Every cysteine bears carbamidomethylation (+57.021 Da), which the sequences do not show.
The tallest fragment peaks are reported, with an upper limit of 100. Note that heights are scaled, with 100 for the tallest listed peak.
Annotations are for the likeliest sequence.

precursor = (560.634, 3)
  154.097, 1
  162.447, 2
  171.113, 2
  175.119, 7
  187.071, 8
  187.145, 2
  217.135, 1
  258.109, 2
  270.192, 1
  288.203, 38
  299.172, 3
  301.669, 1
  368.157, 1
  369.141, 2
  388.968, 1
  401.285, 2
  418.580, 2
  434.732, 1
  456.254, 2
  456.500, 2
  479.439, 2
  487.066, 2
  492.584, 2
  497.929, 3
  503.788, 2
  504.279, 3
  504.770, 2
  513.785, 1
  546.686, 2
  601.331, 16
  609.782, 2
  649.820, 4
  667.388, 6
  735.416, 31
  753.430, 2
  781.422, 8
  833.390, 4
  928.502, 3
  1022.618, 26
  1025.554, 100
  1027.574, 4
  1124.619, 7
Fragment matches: 171.113 -> b2, 175.119 -> y1, 187.071 -> int. GE, 258.109 -> int. AGE, 270.192 -> y2-H2O, 288.203 -> y2, 299.172 -> b3, 401.285 -> y3, 504.279 -> y8-H2O++, 504.770 -> y8-NH3++, 667.388 -> y5, 781.422 -> y6, 928.502 -> y7, 1025.554 -> y8, 1124.619 -> y9
Best candidate: AVQAGEVPFNHEILR [0.99]
PTMs: none
Chemical formula: C75H118N22O22
Theoretical neutral mass: 1678.8791 Da
Explained intensity: 61%
Bonds covered: 10 of 14

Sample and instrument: Source species: Carassius carassius. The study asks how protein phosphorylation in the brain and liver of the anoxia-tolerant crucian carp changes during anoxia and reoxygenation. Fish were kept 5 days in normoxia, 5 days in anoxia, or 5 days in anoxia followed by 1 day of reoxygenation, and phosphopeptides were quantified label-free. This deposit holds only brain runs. Experimental condition: material: brain; extract: phosphopeptides (TiO2 enrichment). Protein digestion was performed with trypsin. The spectra were recorded on Q Exactive.